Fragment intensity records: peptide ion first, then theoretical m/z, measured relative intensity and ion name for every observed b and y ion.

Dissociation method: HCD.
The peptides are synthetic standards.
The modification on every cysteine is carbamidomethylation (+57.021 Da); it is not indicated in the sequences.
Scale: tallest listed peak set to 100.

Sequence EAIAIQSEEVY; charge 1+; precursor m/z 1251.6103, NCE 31
182.081 : 1% "y1"
201.087 : 22% "b2"
281.150 : 2% "y2"
314.171 : 53% "b3"
385.208 : 100% "b4"
498.292 : 24% "b5"
626.351 : 9% "b6"
713.383 : 4% "b7"
754.325 : 2% "y6"
842.425 : 5% "b8"
971.468 : 6% "b9"

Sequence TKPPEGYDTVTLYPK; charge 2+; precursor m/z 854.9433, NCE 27
230.150 : 2% "b2"
244.166 : 7% "y2"
407.229 : 2% "y3"
691.846 : 3% "y12²⁺"
740.372 : 100% "y13²⁺"
1382.684 : 3% "y12"
1465.721 : 2% "b13"
1479.737 : 4% "y13"

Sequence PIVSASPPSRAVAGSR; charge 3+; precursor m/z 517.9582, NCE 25
211.144 : 21% "b2"
310.213 : 7% "b3"
397.245 : 2% "b4"
468.282 : 1% "b5"
499.281 : 6% "y10²⁺"
542.797 : 11% "y11²⁺"
555.314 : 1% "b6"
578.315 : 10% "y12²⁺"
621.831 : 45% "y13²⁺"
671.365 : 100% "y14²⁺"
727.907 : 12% "y15²⁺"

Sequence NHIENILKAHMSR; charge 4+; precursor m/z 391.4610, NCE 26
175.119 : 4% "y1"
197.099 : 3% "y3²⁺"
247.622 : 1% "b4²⁺"
252.109 : 31% "b2"
262.151 : 13% "y2"
265.629 : 9% "y4²⁺"
281.494 : 4% "y7³⁺"
301.147 : 14% "y5²⁺"
304.643 : 3% "b5²⁺"
319.188 : 8% "y8³⁺"
357.203 : 2% "y9³⁺"
361.185 : 2% "b6²⁺"
365.193 : 71% "b3"
390.884 : 4% "b10³⁺"
393.191 : 25% "y3"
421.737 : 100% "y7²⁺"
437.912 : 10% "y11³⁺"
478.279 : 13% "y8²⁺"
483.598 : 6% "y12³⁺"
494.236 : 24% "b4"
530.250 : 19% "y4"
535.300 : 14% "y9²⁺"
585.823 : 4% "b10²⁺"
599.822 : 9% "y10²⁺"
601.287 : 40% "y5"
608.279 : 49% "b5"
721.363 : 10% "b6"
729.382 : 7% "y6"
842.466 : 2% "y7"

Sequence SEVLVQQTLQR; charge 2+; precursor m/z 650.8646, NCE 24
175.119 : 14% "y1"
217.082 : 45% "b2"
303.178 : 15% "y2"
316.150 : 63% "b3"
387.217 : 5% "y6²⁺"
416.262 : 11% "y3"
429.234 : 49% "b4"
436.751 : 7% "y7²⁺"
493.293 : 10% "y8²⁺"
517.309 : 20% "y4"
528.303 : 27% "b5"
542.827 : 23% "y9²⁺"
645.368 : 33% "y5"
656.361 : 5% "b6"
773.426 : 100% "y6"
784.420 : 5% "b7"
872.495 : 66% "y7"
885.468 : 5% "b8"
985.579 : 46% "y8"
998.552 : 2% "b9"
1084.647 : 11% "y9"
1126.610 : 2% "b10"

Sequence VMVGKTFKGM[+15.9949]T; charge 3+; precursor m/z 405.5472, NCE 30
120.066 : 21% "y1"
231.116 : 80% "b2"
267.101 : 9% "y2"
324.122 : 8% "y3"
414.718 : 27% "y7²⁺"
443.229 : 86% "y8²⁺"
452.217 : 39% "y4"
492.763 : 94% "y9²⁺"
515.301 : 4% "b5"
558.283 : 56% "y10²⁺"
599.286 : 51% "y5"
700.333 : 100% "y6"
828.428 : 10% "y7"
885.450 : 67% "y8"
984.518 : 6% "y9"

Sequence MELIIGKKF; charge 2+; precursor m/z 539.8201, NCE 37
166.086 : 10% "y1"
261.090 : 100% "b2"
294.181 : 30% "y2"
374.174 : 42% "b3"
409.779 : 2% "y7²⁺"
422.276 : 10% "y3"
479.298 : 23% "y4"
487.258 : 4% "b4"
592.382 : 33% "y5"
705.466 : 15% "y6"
818.550 : 15% "y7"
947.592 : 6% "y8"

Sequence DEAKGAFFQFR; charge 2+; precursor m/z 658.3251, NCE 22
175.119 : 3% "y1"
245.077 : 15% "b2"
316.114 : 14% "b3"
322.187 : 6% "y2"
444.209 : 9% "b4"
450.246 : 5% "y3"
500.772 : 29% "y8²⁺"
536.290 : 100% "y9²⁺"
572.267 : 13% "b6"
597.314 : 12% "y4"
600.812 : 33% "y10²⁺"
719.336 : 5% "b7"
744.383 : 20% "y5"
815.420 : 13% "y6"
866.404 : 2% "b8"
872.441 : 97% "y7"
994.463 : 2% "b9"
1000.536 : 12% "y8"
1071.573 : 4% "y9"
1141.531 : 2% "b10"

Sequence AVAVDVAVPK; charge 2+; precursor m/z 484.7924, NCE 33
147.113 : 11% "y1"
171.113 : 82% "b2"
242.150 : 33% "b3"
244.166 : 100% "y2"
341.218 : 6% "b4"
343.234 : 14% "y3"
364.221 : 1% "y7²⁺"
414.271 : 10% "y4"
456.245 : 73% "b5"
513.340 : 12% "y5"
555.314 : 23% "b6"
626.351 : 1% "b7"
628.366 : 40% "y6"
727.435 : 20% "y7"
798.472 : 57% "y8"